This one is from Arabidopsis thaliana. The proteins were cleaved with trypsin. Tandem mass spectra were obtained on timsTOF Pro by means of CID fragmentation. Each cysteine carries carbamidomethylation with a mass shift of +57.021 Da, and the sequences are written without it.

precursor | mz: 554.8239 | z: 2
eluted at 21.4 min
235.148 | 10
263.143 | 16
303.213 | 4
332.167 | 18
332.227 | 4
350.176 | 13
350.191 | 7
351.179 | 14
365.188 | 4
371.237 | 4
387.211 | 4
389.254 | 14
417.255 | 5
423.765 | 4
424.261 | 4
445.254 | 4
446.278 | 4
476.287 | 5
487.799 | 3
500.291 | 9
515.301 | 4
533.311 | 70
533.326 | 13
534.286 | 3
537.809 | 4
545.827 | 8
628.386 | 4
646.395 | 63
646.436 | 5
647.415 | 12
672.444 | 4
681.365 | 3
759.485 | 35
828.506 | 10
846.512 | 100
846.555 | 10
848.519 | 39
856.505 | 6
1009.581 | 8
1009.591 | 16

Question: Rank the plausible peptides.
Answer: VYSLIGSGGKK
Confidence: 0.99
Close rivals: none found

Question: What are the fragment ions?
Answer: a2 = 235.148 | b2 = 263.143 | b3-H2O = 332.167 | b3 = 350.176 | y8-H2O²⁺ = 371.237 | y4 = 389.254 | y9²⁺ = 423.765 | b4-H2O = 445.254 | y5 = 476.287 | y6-H2O = 515.301 | y6 = 533.311 | parent-H2O²⁺ = 545.827 | y7-H2O = 628.386 | y7 = 646.395 | y8 = 759.485 | y9-H2O = 828.506 | y9 = 846.512 | y10 = 1009.581